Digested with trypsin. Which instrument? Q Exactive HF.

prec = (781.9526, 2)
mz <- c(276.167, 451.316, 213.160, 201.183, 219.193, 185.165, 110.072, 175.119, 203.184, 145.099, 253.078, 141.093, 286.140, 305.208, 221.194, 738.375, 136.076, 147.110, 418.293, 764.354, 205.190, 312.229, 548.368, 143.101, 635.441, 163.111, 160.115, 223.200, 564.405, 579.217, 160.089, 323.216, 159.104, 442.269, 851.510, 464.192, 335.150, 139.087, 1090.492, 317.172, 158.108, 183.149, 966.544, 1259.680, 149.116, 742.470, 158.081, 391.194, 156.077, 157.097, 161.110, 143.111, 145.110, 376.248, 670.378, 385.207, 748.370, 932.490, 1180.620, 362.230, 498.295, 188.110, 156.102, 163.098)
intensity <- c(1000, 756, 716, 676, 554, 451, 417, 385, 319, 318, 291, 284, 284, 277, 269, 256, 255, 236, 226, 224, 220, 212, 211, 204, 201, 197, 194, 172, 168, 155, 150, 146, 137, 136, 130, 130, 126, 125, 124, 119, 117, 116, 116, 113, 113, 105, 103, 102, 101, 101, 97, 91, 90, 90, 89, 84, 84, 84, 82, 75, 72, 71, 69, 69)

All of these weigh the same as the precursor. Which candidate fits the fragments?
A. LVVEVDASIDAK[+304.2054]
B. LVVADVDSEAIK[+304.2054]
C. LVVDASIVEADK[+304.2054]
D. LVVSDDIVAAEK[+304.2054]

B

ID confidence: almost certain
Ion assignments: [(451.316, "y1"), (213.160, "b2"), (185.165, "a2"), (286.140, "internal VAD"), (312.229, "b3"), (635.441, "y3"), (564.405, "y2"), (851.510, "y5"), (966.544, "y6"), (385.207, "internal VVAD"), (1180.620, "y8"), (498.295, "b5")]